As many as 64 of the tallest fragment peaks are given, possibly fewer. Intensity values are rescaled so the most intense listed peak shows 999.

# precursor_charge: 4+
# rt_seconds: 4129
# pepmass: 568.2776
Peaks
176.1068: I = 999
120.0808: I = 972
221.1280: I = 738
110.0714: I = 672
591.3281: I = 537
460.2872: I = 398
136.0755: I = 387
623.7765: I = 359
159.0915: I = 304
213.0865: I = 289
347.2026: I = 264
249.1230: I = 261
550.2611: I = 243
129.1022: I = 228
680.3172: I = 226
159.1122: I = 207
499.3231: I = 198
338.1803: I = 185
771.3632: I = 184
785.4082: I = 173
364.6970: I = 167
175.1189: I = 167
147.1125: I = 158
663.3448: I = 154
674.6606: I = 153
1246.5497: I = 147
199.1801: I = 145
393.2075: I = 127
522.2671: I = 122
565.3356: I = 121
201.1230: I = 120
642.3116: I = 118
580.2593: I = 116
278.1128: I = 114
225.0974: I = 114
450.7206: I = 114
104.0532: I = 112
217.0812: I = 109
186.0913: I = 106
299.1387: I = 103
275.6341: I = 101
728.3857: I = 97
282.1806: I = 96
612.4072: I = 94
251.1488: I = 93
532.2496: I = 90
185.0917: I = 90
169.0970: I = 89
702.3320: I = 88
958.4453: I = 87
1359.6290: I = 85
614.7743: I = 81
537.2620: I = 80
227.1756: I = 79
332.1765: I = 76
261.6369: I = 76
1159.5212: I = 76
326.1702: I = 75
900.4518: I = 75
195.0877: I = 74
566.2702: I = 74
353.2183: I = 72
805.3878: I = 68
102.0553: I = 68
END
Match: FTPDLSHLLSGSDDGHMIATR [99%]
PTMs: none
Formula: C97H152N28O33S
Calculated mass: 2269.0797 Da
Error: +0.7 ppm
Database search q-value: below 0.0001
Observed mass: 2269.081 Da
Marked peaks: imm. M at 104.0532, imm. H at 110.0714, imm. F at 120.0808, y(1) at 175.1189, int(PD-CO) at 185.0917, int(GH) at 195.0877, int(LL-CO) at 199.1801, int(LS) at 201.1230, int(PD) at 213.0865, a(2) at 221.1280, int(SH) at 225.0974, int(LL) at 227.1756, b(2) at 249.1230, int(HL) at 251.1488, int(PDL) at 326.1702, int(LSH) at 338.1803, y(3) at 347.2026, y(6) 2+ at 364.6970, y(7) 2+ at 393.2075, y(8) 2+ at 450.7206, y(4) at 460.2872, y(15) 3+ at 537.2620, int(PDLSH) at 550.2611, y(16) 3+ at 566.2702, y(11) 2+ at 580.2593, y(5) at 591.3281, y(12)-H2O 2+ at 614.7743, y(12) 2+ at 623.7765, y(18) 3+ at 642.3116, int(PDLSHL) at 663.3448, y(19) 3+ at 674.6606, y(13) 2+ at 680.3172, y(6) at 728.3857, y(7) at 785.4082, y(15) 2+ at 805.3878, y(11) at 1159.5212, y(12) at 1246.5497, y(13) at 1359.6290

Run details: organism=Drosophila melanogaster. The protease here was trypsin. Acquired on Q Exactive with HCD.